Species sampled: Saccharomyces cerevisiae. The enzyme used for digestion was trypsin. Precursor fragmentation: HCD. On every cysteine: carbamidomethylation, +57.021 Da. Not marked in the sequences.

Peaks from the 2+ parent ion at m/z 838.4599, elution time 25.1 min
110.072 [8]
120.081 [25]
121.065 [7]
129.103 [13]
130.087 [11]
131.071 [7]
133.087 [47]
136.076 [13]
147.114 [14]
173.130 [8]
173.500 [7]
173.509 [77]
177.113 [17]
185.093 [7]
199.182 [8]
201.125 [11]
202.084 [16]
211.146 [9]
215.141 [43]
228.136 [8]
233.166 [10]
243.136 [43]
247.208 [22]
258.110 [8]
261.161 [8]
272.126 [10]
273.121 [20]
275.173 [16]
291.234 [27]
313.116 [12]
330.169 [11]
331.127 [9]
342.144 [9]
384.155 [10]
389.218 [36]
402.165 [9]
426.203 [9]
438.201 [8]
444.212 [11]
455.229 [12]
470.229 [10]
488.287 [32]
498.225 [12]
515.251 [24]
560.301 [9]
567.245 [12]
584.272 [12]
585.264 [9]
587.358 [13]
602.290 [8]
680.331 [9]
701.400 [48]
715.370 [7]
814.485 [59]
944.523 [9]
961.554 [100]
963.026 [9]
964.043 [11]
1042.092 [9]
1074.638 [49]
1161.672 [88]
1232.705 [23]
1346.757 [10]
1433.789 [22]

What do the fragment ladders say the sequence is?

The neutral mass is 1674.905 Da for the 2+ precursor at m/z 838.4599.

Beginning at water plus a proton (19.018), read the y ions from the C-terminus:
y1 147.114: +128.096 = K
y ion 275.173: +128.059 = maybe Q, or A + G; order not shown
y ion 389.218: +114.045 = N
y ion 488.287: +99.069 = V
y ion 587.358: +99.071 = V
y ion 701.400: +114.042 = N
y ion 814.485: +113.085 = L/I
y ion 961.554: +147.069 = F
y ion 1074.638: +113.084 = L/I
y ion 1161.672: +87.034 = S
y ion 1232.705: +71.033 = A
y ion 1346.757: +114.052 = N
y ion 1433.789: +87.032 = S
What remains between the final y ion and the whole peptide (MH+)? 242.12 = maybe E + L/I, or K + N; order not shown

We read the b series from the N-terminus, starting from a proton (1.007):
b2 243.136: +242.129 = maybe E + L/I, or K + N; order not shown
b3 330.169: +87.033 = S
b4 444.212: +114.043 = N
b5 515.251: +71.039 = A
b7 715.370: +200.119 = maybe L/I + S, or T + V; order not shown

The steps fix <242.129>SNASLFLNVVN<128.059>K, where a mass stands for residues that they leave open. L is written for L/I.

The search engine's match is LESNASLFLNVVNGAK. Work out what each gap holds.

242.129: LE, 242.127 by calculation
128.059: GA, 128.059 by calculation
Calculated mass 1674.894 Da; observed 1674.905 Da.

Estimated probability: 0.99
Fragment matches: imm. F = 120.081 | y1-18 = 129.103 | y1-17 = 130.087 | y1 = 147.114 | y2-17 = 201.125 | internal SN = 202.084 | a2 = 215.141 | internal LN = 228.136 | internal LF-28 = 233.166 | b2 = 243.136 | internal LF = 261.161 | internal SNA = 273.121 | y3 = 275.173 | internal ESN-18 = 313.116 | b3 = 330.169 | internal ESN = 331.127 | y4 = 389.218 | internal ESNA = 402.165 | b4-18 = 426.203 | b4 = 444.212 | y5 = 488.287 | b5-17 = 498.225 | b5 = 515.251 | b6-18 = 584.272 | y6 = 587.358 | y7 = 701.400 | b7 = 715.370 | y8 = 814.485 | y9-17 = 944.523 | y9 = 961.554 | y10 = 1074.638 | y11 = 1161.672 | y12 = 1232.705 | y13 = 1346.757 | y14 = 1433.789